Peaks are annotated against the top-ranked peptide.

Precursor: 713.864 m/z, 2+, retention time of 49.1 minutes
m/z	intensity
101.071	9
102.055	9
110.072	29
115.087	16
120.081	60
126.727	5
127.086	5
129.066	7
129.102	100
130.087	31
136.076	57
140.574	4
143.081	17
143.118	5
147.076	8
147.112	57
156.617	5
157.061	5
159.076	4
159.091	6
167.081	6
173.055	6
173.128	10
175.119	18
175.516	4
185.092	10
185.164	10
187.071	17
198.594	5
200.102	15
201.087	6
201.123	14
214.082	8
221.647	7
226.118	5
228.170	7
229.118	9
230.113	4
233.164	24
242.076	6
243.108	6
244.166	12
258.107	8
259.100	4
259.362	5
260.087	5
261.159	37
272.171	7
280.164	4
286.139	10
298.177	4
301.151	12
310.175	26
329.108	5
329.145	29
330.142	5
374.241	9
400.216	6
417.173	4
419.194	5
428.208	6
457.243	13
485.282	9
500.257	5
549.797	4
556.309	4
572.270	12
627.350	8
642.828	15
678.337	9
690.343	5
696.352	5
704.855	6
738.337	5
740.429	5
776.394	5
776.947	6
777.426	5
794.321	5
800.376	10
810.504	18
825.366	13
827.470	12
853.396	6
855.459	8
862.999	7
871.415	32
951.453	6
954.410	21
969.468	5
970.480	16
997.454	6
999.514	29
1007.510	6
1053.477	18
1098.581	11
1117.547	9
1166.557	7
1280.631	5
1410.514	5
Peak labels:
int. AG-CO 101.071
imm(E) 102.055
a(2) 115.087
imm(F) 120.081
int. AG 129.066
y(1)-H2O 129.102
y(1)-NH3 130.087
imm(Y) 136.076
b(2) 143.081
y(1) 147.112
int. GE-CO 159.076
int. GE 187.071
b(3) 200.102
int. EV-CO 201.123
int. VK 228.170
int. EV 229.118
int. AGE 258.107
int. GEV 286.139
a(4) 301.151
y(2) 310.175
b(4) 329.145
a(5) 400.216
b(5) 428.208
y(3) 457.243
y(8)²⁺ 500.257
y(9)²⁺ 549.797
b(6) 556.309
y(4) 572.270
b(7) 627.350
y(11)²⁺ 642.828
y(12)²⁺ 678.337
precursor-H2O²⁺ 704.855
b(8) 740.429
y(6) 800.376
y(7)-H2O 853.396
b(9) 855.459
y(7) 871.415
b(10) 970.480
y(8) 999.514
y(9) 1098.581
b(11) 1117.547
Interpretation: AAGEVKALDDFYK (99%)
Mods: none | Intensity explained: 60% | Source protein: Protein pelota homolog (PELO, Q9BRX2) | Residues: 271-283 | Organism: Homo sapiens

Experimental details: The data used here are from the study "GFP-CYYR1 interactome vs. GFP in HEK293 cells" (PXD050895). The sample material stems from Homo sapiens. The sample: strain: HEK293; material: cell lysate; extract: GFP-Trap affinity pull-down. Enzyme used for proteolysis: trypsin. Setup: Q Exactive HF-X, HCD.